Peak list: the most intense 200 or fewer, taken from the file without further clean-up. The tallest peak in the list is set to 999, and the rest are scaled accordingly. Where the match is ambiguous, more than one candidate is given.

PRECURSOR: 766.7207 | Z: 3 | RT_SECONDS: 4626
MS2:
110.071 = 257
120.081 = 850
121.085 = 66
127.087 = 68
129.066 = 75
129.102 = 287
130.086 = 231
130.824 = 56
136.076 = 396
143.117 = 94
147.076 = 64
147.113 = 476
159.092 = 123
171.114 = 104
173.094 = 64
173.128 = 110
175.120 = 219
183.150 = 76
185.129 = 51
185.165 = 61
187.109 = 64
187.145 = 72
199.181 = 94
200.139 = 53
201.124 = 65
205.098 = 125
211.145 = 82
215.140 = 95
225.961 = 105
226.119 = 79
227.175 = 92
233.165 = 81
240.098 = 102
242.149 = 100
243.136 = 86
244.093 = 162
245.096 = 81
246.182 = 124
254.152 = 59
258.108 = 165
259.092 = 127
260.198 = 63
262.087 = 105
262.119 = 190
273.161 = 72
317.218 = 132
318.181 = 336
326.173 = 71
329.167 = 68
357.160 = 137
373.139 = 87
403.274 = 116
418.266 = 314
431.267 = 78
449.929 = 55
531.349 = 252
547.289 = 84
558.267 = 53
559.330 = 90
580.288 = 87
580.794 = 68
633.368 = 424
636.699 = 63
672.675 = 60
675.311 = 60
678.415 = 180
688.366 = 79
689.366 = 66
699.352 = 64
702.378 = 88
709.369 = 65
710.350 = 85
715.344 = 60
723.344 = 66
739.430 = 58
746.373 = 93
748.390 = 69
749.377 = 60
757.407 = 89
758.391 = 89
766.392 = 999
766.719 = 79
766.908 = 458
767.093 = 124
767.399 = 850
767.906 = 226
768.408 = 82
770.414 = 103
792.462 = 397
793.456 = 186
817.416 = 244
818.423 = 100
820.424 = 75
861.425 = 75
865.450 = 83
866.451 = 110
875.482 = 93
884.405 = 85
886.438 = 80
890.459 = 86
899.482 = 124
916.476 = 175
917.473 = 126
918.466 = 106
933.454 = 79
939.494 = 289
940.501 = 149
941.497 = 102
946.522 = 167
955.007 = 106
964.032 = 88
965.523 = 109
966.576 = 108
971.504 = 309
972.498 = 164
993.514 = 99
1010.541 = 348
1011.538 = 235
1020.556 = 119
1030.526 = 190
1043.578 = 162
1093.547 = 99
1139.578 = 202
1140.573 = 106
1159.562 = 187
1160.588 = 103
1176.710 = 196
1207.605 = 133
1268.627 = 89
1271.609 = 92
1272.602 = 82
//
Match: FGLLQEEVNEEAM[+15.9949]NFITAVK
Confidence in the match: 90%
PTMs: oxidation on M13; Formula: C102H160N24O34S; Calculated monoisotopic mass: 2297.1249 Da; Explained intensity: 36%; Bonds covered: 18 of 19; Neutral mass: 2297.140 Da; Order taken from the database: F1-G2
Peak assignments: immonium F 120.081, immonium F isotope 121.085, y1-H2O+ 129.102, y1-NH3+ 130.086, y1+ 147.113, y4-NH3++ 201.124, b2+ 205.098, y2+ 246.182, y3+ 317.218, b3+ 318.181, a4+ 403.274, y4+ 418.266, b4+ 431.267, y5+ 531.349, b5+ 559.330, y6+ 678.415, b6+ 688.366, b6+ isotope 689.366, parent+++ 766.719, y7+ 792.462, b7+ 817.416, b7+ isotope 818.423, b8+ 916.476, b8+ isotope 917.473, y8+ 939.494, y8+ isotope 940.501, y8+ 2nd isotope 941.497, y9-NH3+ 993.514, y9+ 1010.541, y9+ isotope 1011.538, b9+ 1030.526, y10+ 1139.578, y10+ isotope 1140.573, b10+ 1159.562, y11+ 1268.627

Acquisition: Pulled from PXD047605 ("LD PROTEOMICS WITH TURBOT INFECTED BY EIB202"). The analysed material came from Scophthalmus maximus. Digest: trypsin. The spectra come from Q Exactive HF, and fragmentation was by HCD.